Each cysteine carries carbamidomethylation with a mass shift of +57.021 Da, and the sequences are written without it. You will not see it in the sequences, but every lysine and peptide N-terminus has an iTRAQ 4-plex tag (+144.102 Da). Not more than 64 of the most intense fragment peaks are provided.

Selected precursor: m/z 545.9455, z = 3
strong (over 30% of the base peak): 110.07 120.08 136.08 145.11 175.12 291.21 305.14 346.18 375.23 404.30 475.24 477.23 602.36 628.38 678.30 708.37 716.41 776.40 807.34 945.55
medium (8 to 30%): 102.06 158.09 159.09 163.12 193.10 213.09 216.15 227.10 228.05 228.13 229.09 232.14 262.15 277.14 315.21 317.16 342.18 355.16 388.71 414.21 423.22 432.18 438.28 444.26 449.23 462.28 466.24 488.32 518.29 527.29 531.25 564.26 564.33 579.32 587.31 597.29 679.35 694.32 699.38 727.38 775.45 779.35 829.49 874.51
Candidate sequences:
1. SGGMSNELNNIISR, firm
Calculated mass: 1634.8168 Da
Explained intensity: 38%
Protein: ATP-citrate synthase (Acly, Q91V92)
Residues: 653-666
Species: Mus musculus
Residues whose order the peaks leave open: none
Annotated peaks: imm(E) = 102.06; whole tag = 145.11; y1-NH3 = 158.09; y1 = 175.12; b1 = 232.14; y2 = 262.15; LNN internal = 342.18; b3 = 346.18; y3 = 375.23; a4 = 449.23; b4 = 477.23; y4 = 488.32; b5 = 564.26; y5 = 602.36; b6 = 678.30; y6-NH3 = 699.38; y6 = 716.41; a7 = 779.35; b7 = 807.34; y7 = 829.49

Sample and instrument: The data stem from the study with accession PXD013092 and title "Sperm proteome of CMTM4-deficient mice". The sample analysed here came from Mus musculus. Experimental condition: material: sperm; itraq mix: Cmtm4 knockout and wild type. The protein sample was treated with trypsin for digestion. Instrument used: Q Exactive.